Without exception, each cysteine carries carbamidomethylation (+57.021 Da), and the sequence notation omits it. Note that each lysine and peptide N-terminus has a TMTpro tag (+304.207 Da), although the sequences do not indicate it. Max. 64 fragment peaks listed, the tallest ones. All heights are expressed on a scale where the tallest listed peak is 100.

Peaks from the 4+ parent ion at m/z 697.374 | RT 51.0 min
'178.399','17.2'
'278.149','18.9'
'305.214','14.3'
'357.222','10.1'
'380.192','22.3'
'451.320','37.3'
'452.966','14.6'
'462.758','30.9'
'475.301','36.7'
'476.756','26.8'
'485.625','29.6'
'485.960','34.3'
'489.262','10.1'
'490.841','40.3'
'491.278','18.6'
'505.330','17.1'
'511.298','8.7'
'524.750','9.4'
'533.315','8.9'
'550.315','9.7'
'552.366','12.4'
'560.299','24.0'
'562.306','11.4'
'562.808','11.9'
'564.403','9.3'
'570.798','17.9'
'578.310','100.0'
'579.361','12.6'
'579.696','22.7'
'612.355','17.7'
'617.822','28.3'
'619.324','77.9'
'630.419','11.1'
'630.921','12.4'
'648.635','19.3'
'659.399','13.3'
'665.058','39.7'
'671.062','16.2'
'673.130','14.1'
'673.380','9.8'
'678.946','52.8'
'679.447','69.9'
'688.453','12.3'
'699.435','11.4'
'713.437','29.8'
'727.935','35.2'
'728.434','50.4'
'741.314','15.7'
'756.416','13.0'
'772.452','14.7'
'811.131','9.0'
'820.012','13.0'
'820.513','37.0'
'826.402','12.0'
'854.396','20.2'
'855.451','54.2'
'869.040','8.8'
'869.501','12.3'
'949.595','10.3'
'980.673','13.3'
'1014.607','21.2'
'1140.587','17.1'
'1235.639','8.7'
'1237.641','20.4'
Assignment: GESPPT[+79.9663]PPGQPPIS[+79.9663]PKK (confidence 95%)
Chemical formula: C101[13C]21H201N23[15N]6O39P2 | Matched intensity: 44% | Bond coverage: 5 of 16 | Taxon: Homo sapiens | Order not fixed by the main ion series: G1-E2, P4-Q10, P11-S14, P15-K16
Fragment annotation:
ion	m/z
b3	578.310
y7-H3PO4++ isotope	679.447
b6-H3PO4	855.451
y7-H3PO4++	678.946
y7++ isotope	728.434
y3++	490.841
y1	451.320
y7++	727.935
y7+++ isotope	485.960
y7+++	485.625
b3-H2O	560.299
int. PPGQ	380.192
b2	491.278
intact tag	305.214
y3	980.673
y10-H3PO4++	820.012
y6-H3PO4++ isotope	630.921
y6-H3PO4++	630.419
a3	550.315

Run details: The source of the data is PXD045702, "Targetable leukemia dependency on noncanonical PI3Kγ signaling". The sample was sourced from Homo sapiens. The sample: extract: phosphopeptide enrichment (Fe-NTA). Protease: trypsin. Mass spectrometer Orbitrap Fusion Lumos, fragmentation HCD.